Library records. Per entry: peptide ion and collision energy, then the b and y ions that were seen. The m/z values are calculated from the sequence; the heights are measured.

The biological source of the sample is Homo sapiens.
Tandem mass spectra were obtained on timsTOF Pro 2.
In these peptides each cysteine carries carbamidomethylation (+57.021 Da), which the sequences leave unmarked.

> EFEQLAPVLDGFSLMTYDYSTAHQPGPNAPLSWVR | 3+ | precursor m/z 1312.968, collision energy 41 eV
534.219	100	b4
547.299	80	y4
647.304	80	b5
718.341	86	b6
1308.602	89	b23²⁺

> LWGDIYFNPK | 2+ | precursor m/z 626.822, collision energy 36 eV
244.166	44	y2
300.171	51	b2
358.208	26	y3
472.219	70	b4
505.277	100	y4
668.340	56	y5
781.424	56	y6
896.451	90	y7
953.473	71	y8
1009.478	29	b8
1139.552	20	y9

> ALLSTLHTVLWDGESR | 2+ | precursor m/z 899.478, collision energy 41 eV
298.213	52	b3
385.245	50	b4
448.215	55	y4
486.292	58	b5
563.242	52	y5
599.376	52	b6
736.435	33	b7
749.321	100	y6
837.483	38	b8
862.405	68	y7
936.551	26	b9
961.474	55	y8
1049.635	62	b10
1062.521	55	y9
1199.580	58	y10
1413.712	48	y12
1500.744	20	y13
1536.806	52	b14

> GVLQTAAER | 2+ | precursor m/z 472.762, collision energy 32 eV
304.162	65	y2
375.199	94	y3
446.236	100	y4
547.283	76	y5
570.325	39	b6
675.342	81	y6
788.426	84	y7

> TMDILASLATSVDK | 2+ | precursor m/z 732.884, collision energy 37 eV
233.095	35	b2
348.122	79	b3
361.208	13	y3
448.240	5	y4
461.206	23	b4
574.291	5	b5
620.325	33	y6
732.360	24	b7
733.409	12	y7
820.441	28	y8
845.444	36	b8
891.478	47	y9
1004.562	100	y10
1117.646	15	y11
1232.673	30	y12

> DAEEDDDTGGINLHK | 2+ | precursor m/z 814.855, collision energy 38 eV
316.114	54	b3
397.256	30	y3
445.157	74	b4
511.299	59	y4
560.183	43	b5
624.383	51	y5
675.210	27	b6
681.404	32	y6
738.426	100	y7
790.237	34	b7
839.473	14	y8
891.285	25	b8
954.500	56	y9
1005.328	32	b10
1069.527	24	y10
1118.412	31	b11
1184.554	18	y11
1313.597	11	y12
1345.539	28	b13
1442.639	13	y13